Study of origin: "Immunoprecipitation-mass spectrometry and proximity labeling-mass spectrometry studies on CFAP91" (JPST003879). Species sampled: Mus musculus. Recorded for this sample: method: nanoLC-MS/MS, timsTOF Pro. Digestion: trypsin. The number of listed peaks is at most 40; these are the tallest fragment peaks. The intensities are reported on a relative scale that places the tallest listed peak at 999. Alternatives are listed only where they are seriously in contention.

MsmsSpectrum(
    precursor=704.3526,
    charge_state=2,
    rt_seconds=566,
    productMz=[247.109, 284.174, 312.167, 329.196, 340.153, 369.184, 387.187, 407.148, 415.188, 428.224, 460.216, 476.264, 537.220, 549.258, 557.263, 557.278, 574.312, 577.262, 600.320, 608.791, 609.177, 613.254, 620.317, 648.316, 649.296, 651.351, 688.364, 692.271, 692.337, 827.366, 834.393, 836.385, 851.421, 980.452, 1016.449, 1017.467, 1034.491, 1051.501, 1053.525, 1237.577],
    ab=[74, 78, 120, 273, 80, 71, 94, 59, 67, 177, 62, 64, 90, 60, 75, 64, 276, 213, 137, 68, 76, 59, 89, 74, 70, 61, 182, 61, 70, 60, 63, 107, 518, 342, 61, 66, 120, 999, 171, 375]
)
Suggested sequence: [+57.0215]-IWAEYNVAQEK
Match probability: 90%
Mods: carbamidomethylation on the N-terminus; Explained intensity: 60%; Bond coverage: 6 of 10; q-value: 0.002
Peak identities:
* 574.312 = y5
* 688.364 = y6
* 851.421 = y7
* 980.452 = y8
* 1051.501 = y9
* 1237.577 = y10
* 428.224 = b3
* 557.278 = b4
* 834.393 = b6
* 387.187 = y3-NH3
* 1034.491 = y9-NH3
* 329.196 = a2